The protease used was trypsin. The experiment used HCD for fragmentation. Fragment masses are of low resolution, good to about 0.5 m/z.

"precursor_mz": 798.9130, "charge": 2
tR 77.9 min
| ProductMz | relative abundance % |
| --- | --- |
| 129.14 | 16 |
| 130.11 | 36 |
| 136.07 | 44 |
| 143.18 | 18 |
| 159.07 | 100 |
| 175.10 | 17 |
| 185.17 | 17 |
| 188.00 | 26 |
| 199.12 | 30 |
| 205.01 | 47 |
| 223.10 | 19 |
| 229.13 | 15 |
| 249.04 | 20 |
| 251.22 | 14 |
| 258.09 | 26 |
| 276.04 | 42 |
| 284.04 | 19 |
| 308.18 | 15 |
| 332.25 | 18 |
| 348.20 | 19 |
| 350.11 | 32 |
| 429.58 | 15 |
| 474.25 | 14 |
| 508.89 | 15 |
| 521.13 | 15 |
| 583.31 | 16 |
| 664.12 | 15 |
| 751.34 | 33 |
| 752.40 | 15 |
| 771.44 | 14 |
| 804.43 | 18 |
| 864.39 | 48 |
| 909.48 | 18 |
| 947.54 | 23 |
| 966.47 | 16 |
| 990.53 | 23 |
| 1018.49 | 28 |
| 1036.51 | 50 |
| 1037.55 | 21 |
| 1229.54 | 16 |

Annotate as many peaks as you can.
y1 +W = 205.01, y2 +A = 276.04, b2 +HI = 251.22, b3 +V = 350.11, b7 = 751.34, b8 +I = 864.39, b10 +TA = 1036.51, y1-NH3 = 188.00, y2-H2O = 258.09, y11-H2O = 1229.54, b3-H2O = 332.25, b10-H2O = 1018.49, a2 = 223.10, immonium W = 159.07, b7 13C = 752.40, b10 13C = 1037.55

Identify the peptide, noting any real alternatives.
HIVSEQGITAWVAW (secure, 99%)

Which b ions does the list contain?
b2, b3, b7, b8 and b10.

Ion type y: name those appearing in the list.
y1 and y2.

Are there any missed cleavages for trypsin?
Zero missed sites.

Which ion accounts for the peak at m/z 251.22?
m/z 251.22: b2, the first 2 residues (HI), charge 1+.